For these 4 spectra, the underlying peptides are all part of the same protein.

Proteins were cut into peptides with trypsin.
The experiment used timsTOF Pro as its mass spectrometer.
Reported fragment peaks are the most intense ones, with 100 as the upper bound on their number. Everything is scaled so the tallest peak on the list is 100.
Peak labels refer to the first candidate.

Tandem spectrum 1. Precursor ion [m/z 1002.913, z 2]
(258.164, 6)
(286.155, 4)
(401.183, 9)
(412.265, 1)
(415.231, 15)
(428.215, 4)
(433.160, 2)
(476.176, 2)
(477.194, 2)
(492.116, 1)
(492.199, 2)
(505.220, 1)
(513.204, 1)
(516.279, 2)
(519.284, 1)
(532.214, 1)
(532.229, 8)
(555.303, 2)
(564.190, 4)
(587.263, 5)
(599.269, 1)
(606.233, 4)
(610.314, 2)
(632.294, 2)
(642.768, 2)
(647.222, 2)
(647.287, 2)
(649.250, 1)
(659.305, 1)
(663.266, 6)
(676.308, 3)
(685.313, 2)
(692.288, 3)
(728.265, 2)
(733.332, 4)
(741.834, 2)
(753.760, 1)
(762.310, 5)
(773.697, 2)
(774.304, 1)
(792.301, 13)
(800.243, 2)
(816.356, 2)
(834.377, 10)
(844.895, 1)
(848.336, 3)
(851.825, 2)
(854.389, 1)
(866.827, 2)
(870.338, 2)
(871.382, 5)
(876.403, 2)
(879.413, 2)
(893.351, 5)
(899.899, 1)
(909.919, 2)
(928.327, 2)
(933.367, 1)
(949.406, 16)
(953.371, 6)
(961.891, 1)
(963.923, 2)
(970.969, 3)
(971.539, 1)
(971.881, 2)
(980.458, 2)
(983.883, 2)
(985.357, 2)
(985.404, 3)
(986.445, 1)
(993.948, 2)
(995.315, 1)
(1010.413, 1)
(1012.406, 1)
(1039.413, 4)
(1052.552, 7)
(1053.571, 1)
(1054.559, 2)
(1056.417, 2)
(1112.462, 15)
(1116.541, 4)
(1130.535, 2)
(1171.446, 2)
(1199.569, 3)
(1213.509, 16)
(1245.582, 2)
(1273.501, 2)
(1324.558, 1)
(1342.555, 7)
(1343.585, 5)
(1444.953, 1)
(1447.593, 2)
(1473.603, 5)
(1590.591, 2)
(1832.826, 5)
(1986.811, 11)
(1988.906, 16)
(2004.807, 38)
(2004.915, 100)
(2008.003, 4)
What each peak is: y5 = 415.231, y6 +T = 516.279, y7 +C[+57.0215] = 676.308, y8 +G = 733.332, y9 +T = 834.377, y10 +D = 949.406, y11 +Y = 1112.462, y12 +T = 1213.509, y13 +E = 1342.555, y14 +M = 1473.603, y17++ +WDM = 953.371, b2 +VW = 286.155, b3 +D = 401.183, b4 +M = 532.229, b5 +M = 663.266, b6 +E = 792.301, b7 +T = 893.351, b8 +Y = 1056.417, b9 +D = 1171.446, b13 = 1590.591, y9-H2O = 816.356, y13-H2O = 1324.558, y16-NH3++ = 851.825, b6-H2O = 774.304, a2 = 258.164, precursor = 2004.807
First choice: VWDMMETYDTGC[+57.0215]TPGGGK
Probability: 0.99
Also possible: -

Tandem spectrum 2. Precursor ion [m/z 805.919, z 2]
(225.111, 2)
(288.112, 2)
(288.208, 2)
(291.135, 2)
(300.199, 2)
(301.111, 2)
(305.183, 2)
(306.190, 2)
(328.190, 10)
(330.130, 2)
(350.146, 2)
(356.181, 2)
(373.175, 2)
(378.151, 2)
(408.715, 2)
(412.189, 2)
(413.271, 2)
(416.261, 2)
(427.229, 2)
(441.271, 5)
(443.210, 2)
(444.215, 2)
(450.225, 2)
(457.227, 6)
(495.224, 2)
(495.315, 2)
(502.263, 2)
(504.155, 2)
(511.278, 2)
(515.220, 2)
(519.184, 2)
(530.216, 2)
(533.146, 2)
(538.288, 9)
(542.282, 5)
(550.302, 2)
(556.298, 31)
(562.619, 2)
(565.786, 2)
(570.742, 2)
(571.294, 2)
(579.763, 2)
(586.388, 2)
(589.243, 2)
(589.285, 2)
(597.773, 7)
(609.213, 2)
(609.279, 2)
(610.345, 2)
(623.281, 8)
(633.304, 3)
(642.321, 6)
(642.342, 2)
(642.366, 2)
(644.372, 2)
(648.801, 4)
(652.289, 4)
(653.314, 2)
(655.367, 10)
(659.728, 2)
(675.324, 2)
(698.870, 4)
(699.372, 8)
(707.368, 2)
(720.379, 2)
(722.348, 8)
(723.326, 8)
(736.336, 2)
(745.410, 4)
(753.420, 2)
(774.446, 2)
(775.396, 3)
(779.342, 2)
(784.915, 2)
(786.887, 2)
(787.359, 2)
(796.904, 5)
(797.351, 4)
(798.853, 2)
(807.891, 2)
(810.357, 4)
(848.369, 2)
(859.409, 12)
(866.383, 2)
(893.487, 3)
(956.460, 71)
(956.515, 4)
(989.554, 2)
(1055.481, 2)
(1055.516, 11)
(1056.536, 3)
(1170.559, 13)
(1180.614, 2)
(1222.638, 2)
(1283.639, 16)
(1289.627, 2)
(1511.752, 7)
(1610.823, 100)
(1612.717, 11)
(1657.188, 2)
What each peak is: y3 +ASK = 305.183, y6 +C[+57.0215]SA = 623.281, y7 +V = 722.348, y8 +H = 859.409, y9 +P = 956.460, y11 +DV = 1170.559, y12 +I = 1283.639, y12++ = 642.321, y13++ +L = 698.870, y14 +D = 1511.752, b3 +VDL = 328.190, b4 +I = 441.271, b5 +D = 556.298, b6 +V = 655.367, b5-H2O = 538.288, b10-H2O++ = 565.786, precursor-H2O++ = 796.904, precursor = 1610.823, internal DLID = 457.227, internal PHVC[+57.0215]SA = 652.289
First choice: VDLIDVPHVC[+57.0215]SAASK
Probability: 0.99
Also possible: -

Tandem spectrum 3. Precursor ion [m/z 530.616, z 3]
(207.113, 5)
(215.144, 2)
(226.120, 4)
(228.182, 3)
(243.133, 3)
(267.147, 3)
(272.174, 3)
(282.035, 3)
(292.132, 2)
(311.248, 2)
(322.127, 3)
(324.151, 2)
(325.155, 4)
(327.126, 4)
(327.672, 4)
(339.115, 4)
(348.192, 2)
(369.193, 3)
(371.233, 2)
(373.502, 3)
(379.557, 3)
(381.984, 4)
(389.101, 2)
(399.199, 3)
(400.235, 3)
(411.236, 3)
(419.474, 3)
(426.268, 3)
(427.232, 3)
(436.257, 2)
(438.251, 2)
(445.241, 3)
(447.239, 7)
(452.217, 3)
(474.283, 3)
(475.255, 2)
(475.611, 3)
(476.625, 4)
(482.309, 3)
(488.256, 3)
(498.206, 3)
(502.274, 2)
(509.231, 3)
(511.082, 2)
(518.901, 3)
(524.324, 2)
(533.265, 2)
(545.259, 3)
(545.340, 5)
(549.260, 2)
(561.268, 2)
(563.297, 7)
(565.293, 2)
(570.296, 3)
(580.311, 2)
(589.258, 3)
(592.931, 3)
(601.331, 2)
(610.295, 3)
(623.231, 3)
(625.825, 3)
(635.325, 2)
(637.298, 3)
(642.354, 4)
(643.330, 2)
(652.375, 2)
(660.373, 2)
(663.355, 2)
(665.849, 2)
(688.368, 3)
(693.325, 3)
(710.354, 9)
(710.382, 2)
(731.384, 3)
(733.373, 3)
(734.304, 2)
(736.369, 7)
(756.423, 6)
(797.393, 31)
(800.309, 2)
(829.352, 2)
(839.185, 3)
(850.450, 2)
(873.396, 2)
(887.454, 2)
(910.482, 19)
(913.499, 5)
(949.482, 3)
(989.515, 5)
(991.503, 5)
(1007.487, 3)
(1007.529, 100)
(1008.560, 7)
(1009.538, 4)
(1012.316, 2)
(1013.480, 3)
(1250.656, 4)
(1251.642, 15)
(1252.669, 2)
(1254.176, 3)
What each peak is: y2 +PR = 272.174, y3 +Q = 400.235, y4 +Y = 563.297, y5 +F = 710.354, y6 +S = 797.393, y6++ = 399.199, y7 +L = 910.482, y8 +P = 1007.529, y10 +DK = 1250.656, y10++ = 625.825, b2 +LE = 243.133, y5-NH3 = 693.325, y8-H2O = 989.515, y11-NH3++ = 665.849, b5-H2O = 565.293, b9-H2O = 1009.538, internal QP = 226.120, internal LSF = 348.192, internal KPLS = 426.268, internal PLSF = 445.241, internal PLSFYQ = 736.369
First choice: LEPDKPLSFYQPR
Probability: 0.99
Also possible: -

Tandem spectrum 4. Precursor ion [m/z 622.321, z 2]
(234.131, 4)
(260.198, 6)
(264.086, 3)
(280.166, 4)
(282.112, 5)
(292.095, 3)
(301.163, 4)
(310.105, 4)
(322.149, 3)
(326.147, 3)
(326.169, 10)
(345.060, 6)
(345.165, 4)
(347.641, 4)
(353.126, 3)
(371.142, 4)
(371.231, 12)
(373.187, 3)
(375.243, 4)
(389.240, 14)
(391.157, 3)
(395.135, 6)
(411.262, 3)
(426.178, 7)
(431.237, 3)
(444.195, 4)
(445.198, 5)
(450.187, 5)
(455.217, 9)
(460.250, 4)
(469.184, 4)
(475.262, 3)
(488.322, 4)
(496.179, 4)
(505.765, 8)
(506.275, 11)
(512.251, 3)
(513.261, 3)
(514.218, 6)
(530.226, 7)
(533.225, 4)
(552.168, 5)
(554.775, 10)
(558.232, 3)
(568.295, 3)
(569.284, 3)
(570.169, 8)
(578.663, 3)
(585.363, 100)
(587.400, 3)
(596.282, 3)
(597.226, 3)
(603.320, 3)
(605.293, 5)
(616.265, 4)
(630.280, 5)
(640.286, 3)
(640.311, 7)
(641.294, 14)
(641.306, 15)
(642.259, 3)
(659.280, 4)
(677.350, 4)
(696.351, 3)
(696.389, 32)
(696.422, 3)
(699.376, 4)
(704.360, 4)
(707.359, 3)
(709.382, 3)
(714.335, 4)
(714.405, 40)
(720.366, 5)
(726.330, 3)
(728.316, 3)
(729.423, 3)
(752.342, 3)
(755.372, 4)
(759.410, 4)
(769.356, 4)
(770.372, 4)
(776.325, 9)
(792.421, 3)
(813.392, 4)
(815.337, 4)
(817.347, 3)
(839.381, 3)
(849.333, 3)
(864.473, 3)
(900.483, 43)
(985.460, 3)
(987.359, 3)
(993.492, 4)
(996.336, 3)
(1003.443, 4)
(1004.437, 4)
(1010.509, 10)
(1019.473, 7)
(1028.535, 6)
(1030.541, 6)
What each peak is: y2 +IK = 260.198, y3 +E = 389.240, y5 +PV = 585.363, y6 +E = 714.405, y7 +W = 900.483, y8 +Q = 1028.535, b5 = 659.280, y3-H2O = 371.231, y6-H2O = 696.389, y8-H2O++ = 505.765, b3-H2O = 326.147, b5-NH3 = 642.259, internal EPVE = 455.217, internal WEPV = 512.251, internal NQWE = 558.232
First choice: TNQWEPVEIK
Probability: 0.99
Also possible: -

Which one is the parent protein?
Complement C3-like (LOC116042833, A0A8C9X3F2, Sander lucioperca).